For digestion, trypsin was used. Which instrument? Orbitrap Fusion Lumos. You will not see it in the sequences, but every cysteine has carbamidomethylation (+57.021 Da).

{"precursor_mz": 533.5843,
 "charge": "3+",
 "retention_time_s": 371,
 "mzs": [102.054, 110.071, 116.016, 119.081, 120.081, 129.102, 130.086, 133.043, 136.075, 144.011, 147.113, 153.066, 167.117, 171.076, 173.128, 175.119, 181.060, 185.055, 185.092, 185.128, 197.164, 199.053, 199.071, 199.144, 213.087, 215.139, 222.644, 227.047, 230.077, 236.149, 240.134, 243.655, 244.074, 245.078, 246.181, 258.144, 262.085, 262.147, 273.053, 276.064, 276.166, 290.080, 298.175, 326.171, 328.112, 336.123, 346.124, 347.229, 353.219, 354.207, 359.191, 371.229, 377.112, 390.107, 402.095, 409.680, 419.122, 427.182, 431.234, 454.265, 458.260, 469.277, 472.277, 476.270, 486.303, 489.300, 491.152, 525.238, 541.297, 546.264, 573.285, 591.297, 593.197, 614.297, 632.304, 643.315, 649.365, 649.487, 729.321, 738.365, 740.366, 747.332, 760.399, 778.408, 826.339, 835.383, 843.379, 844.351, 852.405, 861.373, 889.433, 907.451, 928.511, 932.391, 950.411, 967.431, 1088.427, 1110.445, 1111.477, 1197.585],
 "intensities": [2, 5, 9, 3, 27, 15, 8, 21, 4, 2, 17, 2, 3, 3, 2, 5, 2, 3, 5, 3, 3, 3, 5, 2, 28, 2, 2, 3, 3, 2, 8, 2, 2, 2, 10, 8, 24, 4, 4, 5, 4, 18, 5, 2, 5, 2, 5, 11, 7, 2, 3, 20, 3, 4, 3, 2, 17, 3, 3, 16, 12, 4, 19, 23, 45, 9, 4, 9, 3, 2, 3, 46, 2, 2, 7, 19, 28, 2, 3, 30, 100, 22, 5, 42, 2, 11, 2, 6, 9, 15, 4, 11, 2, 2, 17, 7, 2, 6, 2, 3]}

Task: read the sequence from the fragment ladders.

The precursor has m/z 533.5843 and charge 3+, which gives a neutral mass of 1597.731 Da.

Reading from the C-terminal end, the y series starts at water plus a proton (19.018):
y1 147.113: +128.095 = K
y2 246.181: +99.068 = V
y3 347.229: +101.048 = T
y4 476.270: +129.041 = E
y5 591.297: +115.027 = D
y6 738.365: +147.068 = F
y7 852.405: +114.040 = N
y8 967.431: +115.026 = D
The last y ion falls 631.31 short of MH+, which corresponds to an unresolved gap

b series read N-terminus first; origin at a proton (1.007):
b2 258.144: +257.137 = a gap consistent with E + K, or R + T
b3 371.229: +113.085 = L/I
b4 472.277: +101.048 = T
b5 632.304: +160.027 = C(+57.02)
b6 747.332: +115.028 = D
b7 861.373: +114.041 = N

Reading, N- to C-terminus: <gap 257.137>LTCDNFDETVK (unresolved stretches are given as masses). Read L as L or I.

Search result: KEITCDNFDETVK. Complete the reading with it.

- KE: calculated 257.138, observed 257.137
Peptide mass: 1597.729 Da (calculated).

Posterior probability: 99%
What each peak is: {"y1": 147.11, "y2": 246.18, "y3": 347.23, "y4": 476.27, "y5": 591.30, "y6": 738.37, "y7": 852.41, "y8": 967.43, "b2": 258.14, "b3": 371.23, "b4": 472.28, "b5": 632.30, "b6": 747.33, "b7": 861.37, "y1-H2O": 129.10, "y1-NH3": 130.09, "y4-H2O": 458.26, "y5-H2O": 573.29, "y7-NH3": 835.38, "y8-NH3": 950.41, "y9-NH3": 1110.45, "b2-H2O": 240.13, "b3-H2O": 353.22, "b3-NH3": 354.21, "b4-H2O": 454.27, "b5-H2O": 614.30, "b6-H2O": 729.32, "b7-NH3": 844.35, "DET-H2O internal": 328.11, "DET internal": 346.12, "TCD internal": 377.11, "CDN internal": 390.11, "TCDN internal": 491.15, "imm E": 102.05, "imm F": 120.08, "imm C(cam)": 133.04}